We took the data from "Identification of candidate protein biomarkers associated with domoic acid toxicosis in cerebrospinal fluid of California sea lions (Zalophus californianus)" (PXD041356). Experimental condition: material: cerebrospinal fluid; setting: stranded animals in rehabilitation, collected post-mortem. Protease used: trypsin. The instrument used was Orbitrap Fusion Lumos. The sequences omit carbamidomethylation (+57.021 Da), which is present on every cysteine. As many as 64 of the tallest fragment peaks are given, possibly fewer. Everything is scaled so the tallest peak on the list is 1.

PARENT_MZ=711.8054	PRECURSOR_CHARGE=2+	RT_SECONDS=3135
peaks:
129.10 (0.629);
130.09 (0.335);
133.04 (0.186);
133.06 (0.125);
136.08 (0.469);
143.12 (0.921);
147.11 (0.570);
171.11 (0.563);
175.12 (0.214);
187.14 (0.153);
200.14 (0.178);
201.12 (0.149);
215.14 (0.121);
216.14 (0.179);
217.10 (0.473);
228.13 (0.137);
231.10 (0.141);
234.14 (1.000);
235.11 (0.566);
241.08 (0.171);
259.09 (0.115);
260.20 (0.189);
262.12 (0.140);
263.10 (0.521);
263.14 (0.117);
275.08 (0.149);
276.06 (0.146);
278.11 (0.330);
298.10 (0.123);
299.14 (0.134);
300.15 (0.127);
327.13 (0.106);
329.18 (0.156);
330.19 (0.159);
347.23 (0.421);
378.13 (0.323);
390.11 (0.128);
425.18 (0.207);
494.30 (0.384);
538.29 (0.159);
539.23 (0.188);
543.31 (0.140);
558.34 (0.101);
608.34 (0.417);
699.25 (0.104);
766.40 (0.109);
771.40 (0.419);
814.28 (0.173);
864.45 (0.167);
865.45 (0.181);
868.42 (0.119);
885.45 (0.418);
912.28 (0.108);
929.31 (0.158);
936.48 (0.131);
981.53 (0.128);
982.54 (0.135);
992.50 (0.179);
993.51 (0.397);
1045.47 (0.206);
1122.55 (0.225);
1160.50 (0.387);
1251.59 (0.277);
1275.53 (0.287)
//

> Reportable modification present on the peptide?
No modification to report.

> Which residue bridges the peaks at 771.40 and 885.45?
Here the gap is 114.05, a match for asparagine (N) with its residue mass of 114.04.

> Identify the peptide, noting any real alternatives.
FDDCNYNFISK
Match probability: 99%

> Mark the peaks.
129.10 [y1-H2O]; 130.09 [y1-NH3]; 133.04 [C(cam) immonium]; 136.08 [Y immonium]; 147.11 [y1]; 201.12 [internal-IS]; 216.14 [y2-H2O]; 234.14 [y2]; 235.11 [a2]; 262.12 [internal-NF]; 263.10 [b2]; 275.08 [internal-CN]; 276.06 [internal-DC]; 278.11 [internal-NY]; 347.23 [y3]; 378.13 [b3]; 390.11 [internal-DCN]; 425.18 [internal-YNF]; 494.30 [y4]; 539.23 [internal-NYNF]; 608.34 [y5]; 771.40 [y6]; 868.42 [y7-NH3]; 885.45 [y7]; 912.28 [b7-NH3]; 929.31 [b7]; 1045.47 [y8]; 1160.50 [y9]; 1275.53 [y10]

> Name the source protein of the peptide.
MAC-inhibitory protein (CD59, A0A6P9F0A8), residues 65 to 75.

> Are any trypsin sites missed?
No site was missed.

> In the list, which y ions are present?
y1, y2, y3, y4, y5, y6, y7, y8, y9 and y10.